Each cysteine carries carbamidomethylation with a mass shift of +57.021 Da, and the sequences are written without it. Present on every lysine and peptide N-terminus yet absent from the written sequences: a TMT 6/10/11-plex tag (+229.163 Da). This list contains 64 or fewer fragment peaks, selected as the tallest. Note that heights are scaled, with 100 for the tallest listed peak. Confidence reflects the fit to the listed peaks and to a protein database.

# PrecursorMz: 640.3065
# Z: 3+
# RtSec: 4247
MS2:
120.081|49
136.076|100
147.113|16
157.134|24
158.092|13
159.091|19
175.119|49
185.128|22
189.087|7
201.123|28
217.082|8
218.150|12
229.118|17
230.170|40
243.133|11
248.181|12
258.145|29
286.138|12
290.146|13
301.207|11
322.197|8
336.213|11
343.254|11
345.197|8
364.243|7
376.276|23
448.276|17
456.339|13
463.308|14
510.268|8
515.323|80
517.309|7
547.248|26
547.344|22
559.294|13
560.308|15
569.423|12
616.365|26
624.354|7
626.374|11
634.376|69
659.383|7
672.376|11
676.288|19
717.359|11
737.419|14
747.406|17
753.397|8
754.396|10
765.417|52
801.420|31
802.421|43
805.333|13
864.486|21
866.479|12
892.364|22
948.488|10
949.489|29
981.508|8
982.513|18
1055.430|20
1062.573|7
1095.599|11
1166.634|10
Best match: AFVSMVYSEEGAEDR - 0.99
Mods: only the fixed ones
Elemental formula: C80[13C]4H128N19[15N]O29S
Intensity explained: 48%
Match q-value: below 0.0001
Source protein: Structural maintenance of chromosomes protein 1A (SMC1A, Q14683)
Taxon: Homo sapiens
Observed mass: 1917.898 Da
Stretches of unproven order: G11-E13
Peak assignments: 120.081 imm(F) | 136.076 imm(Y) | 158.092 y1-NH3 | 175.119 y1 | 189.087 int(SE-CO) | 217.082 int(SE) | 230.170 tag ion | 290.146 y2 | 301.207 b1 | 448.276 b2 | 547.248 y5 | 547.344 b3 | 616.365 b4-H2O | 634.376 b4 | 676.288 y6 | 737.419 a5 | 747.406 b5-H2O | 765.417 b5 | 805.333 y7 | 864.486 b6 | 892.364 y8 | 1055.430 y9

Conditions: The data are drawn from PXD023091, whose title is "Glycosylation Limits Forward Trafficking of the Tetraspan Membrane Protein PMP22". Derived from Homo sapiens. The sample: strain: HEK293; material: cell lysate; treatment: anti-myc co-immunoprecipitation (PMP22 bait); extract: anti-myc immunoprecipitate; method: TMT 6-plex, MudPIT LC-MS/MS. Digestion enzyme: trypsin. These are HCD spectra.